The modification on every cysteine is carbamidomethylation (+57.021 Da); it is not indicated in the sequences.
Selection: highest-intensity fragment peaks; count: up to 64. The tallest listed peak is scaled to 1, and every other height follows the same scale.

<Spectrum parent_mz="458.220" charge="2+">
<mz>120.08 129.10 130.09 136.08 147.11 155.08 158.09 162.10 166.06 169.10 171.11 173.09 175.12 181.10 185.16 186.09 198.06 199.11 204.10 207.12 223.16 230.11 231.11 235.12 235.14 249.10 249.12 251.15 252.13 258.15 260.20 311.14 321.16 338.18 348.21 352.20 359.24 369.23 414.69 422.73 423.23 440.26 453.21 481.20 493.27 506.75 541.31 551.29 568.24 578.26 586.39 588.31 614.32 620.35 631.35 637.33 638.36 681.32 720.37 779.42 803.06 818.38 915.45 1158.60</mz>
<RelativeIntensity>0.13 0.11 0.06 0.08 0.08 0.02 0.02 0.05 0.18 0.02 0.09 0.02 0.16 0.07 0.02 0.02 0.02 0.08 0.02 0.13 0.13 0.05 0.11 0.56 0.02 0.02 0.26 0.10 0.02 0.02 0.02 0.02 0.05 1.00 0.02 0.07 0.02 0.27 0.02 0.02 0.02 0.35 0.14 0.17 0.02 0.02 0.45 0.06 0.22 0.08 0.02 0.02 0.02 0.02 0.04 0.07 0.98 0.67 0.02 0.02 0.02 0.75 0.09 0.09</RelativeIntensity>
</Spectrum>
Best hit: PHIDDYR, probability 0.99
Elemental formula: C40H58N12O13
Calculated monoisotopic mass: 914.4246 Da
Bond coverage: 6 of 6
Source protein: Proteasome activator complex subunit 3 isoform X1 (LOC113498463, A0A7E5W0X8)
Location: 194-200
Organism: Trichoplusia ni
Neutral mass: 914.425 Da
Order not shown by the fragments: none
Assignments: 338.18 y2+, 818.38 y6+, 681.32 y5+, 235.12 b2+, 568.24 y4+, 481.20 int. HIDD, 175.12 y1+, 453.21 y3+, 207.12 a2+, 223.16 int. HI-CO, 251.15 int. HI, 578.26 b5+, 136.08 immonium Y, 321.16 y2-NH3+, 348.21 b3+, 158.09 y1-NH3+

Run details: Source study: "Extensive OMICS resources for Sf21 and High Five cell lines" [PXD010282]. The study's record names Spodoptera frugiperda and Trichoplusia ni. Digestion: trypsin. Processing: isotope clusters collapsed and converted to charge 1; other peaks left as measured.